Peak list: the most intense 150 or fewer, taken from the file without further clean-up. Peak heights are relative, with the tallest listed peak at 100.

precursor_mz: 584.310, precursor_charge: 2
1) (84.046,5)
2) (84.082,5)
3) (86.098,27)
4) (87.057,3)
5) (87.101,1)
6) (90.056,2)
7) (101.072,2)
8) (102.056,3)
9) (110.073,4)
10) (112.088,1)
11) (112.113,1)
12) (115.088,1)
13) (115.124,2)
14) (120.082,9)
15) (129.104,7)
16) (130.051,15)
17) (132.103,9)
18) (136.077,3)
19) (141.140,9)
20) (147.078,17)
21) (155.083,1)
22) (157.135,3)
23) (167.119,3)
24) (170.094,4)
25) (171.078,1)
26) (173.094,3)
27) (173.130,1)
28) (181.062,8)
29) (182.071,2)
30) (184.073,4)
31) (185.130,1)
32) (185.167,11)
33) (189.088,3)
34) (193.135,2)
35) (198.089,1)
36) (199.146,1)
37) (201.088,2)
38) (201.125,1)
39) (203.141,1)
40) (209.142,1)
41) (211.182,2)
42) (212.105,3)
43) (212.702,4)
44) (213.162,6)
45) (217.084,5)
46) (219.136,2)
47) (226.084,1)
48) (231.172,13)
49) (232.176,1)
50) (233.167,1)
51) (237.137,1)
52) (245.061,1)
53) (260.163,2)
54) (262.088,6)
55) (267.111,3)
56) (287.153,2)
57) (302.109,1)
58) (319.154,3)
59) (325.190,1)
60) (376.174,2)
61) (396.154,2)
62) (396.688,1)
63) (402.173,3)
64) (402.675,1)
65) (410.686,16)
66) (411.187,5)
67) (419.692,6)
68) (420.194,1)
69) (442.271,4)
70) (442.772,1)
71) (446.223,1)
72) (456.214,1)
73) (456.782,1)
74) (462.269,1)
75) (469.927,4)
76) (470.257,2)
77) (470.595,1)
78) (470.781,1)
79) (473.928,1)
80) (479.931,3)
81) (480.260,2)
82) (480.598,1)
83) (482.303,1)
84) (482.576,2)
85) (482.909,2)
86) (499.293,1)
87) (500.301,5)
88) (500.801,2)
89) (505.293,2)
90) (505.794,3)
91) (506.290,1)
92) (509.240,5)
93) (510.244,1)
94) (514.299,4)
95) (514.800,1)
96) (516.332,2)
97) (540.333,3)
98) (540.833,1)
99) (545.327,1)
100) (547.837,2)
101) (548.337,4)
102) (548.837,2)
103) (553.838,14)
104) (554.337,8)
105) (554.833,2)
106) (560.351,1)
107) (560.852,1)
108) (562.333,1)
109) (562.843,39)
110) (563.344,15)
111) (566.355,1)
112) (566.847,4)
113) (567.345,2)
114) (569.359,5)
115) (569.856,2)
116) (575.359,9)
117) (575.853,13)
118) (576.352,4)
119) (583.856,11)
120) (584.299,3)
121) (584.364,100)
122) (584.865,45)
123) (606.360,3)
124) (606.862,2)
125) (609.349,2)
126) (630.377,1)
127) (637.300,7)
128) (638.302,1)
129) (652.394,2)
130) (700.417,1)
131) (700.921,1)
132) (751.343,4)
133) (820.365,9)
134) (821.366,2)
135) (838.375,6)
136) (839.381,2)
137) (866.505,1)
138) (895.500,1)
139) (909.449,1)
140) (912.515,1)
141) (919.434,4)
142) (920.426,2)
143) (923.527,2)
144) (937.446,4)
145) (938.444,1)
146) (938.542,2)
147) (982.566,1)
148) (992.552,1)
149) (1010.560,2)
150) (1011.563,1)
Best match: HEEIQNSVVL - high
Calculated mass: 1166.5932 Da
Cleavages seen: 8 of 9
Protein: Zinc finger FYVE domain-containing protein 16 (ZFYVE16, Q7Z3T8)
Stretches of unproven order: H1-E2
Matched peaks:
* 86.098 = imm(L/I)
* 410.686 = b7-H2O^2+
* 231.172 = y2
* 132.103 = y1
* 820.365 = b7-H2O
* 637.300 = b5
* 213.162 = y2-H2O
* 419.692 = b7^2+
* 838.375 = b7
* 509.240 = b4
* 84.046 = imm(E-H2O)
* 411.187 = b7-H2O^2+ isotope
* 919.434 = b8-H2O
* 751.343 = b6
* 110.073 = imm(H)
* 937.446 = b8
* 102.056 = imm(E)
* 319.154 = b5^2+
* 87.057 = imm(N)
* 267.111 = b2
* 101.072 = imm(Q)
* 376.174 = b6^2+
* 396.154 = b3
* 821.366 = b7-H2O isotope
* 839.381 = b7 isotope
* 920.426 = b8-NH3
* 938.444 = b8 isotope
* 420.194 = b7^2+ isotope
* 638.302 = b5 isotope
* 87.101 = imm(L/I) isotope
* 232.176 = y2 isotope
* 510.244 = b4 isotope
* 909.449 = a8

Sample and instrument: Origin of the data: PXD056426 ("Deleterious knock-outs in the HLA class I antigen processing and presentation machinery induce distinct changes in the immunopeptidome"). Organism of origin: Homo sapiens. Sample conditions: strain: HAP1; material: cultured cells; extract: HLA class I immunopeptides (W6/32 immunoprecipitation). The peptides were analyzed without enzymatic digestion. MS instrument: Q Exactive HF | fragmentation: HCD.